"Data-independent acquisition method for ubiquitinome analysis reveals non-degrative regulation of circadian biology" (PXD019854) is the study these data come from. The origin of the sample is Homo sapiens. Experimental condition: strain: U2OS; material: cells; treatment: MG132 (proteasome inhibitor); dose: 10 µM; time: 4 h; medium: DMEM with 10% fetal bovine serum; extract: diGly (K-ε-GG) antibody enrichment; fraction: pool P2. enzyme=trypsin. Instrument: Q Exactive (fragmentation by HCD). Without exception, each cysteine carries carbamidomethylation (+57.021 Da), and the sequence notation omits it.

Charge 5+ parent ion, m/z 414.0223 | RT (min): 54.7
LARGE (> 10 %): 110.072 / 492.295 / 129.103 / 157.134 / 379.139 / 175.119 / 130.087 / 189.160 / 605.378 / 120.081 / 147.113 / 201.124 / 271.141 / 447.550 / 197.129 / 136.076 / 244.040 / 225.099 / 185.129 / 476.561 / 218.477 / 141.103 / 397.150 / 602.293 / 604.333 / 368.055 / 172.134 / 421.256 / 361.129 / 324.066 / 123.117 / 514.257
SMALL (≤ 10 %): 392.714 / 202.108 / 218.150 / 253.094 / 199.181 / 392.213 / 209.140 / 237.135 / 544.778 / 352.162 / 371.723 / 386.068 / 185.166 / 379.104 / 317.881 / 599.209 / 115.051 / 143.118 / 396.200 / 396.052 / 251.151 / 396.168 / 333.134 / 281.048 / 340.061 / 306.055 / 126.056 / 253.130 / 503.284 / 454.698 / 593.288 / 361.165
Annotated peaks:
- 175.12: y(1) +R
- 421.26: y(3) +FV
- 492.30: y(4) +A
- 605.38: y(5) +L
- 371.72: y(6)^2+ +H
- 544.78: y(10)^2+
- 602.29: y(11)^2+ +D
- 447.55: y(12)^3+ +H
- 476.56: y(13)^3+ +S
- 514.26: y(14)^3+ +L
- 593.29: y(11)-H2O^2+
- 397.15: HDSG internal
- 110.07: immonium H
- 120.08: immonium F
Candidates, best first:
* VK[GG]ALLSHDSGSDHLAFVR 0.99
Modifications: a diglycine remnant of ubiquitin on K2; Molecular formula: C90H144N28O28; Monoisotopic mass: 2065.0705 Da; Bond coverage: 10 of 17; Protein: ATP-dependent RNA helicase DHX30 (DHX30, Q7L2E3); Protein's organism: Homo sapiens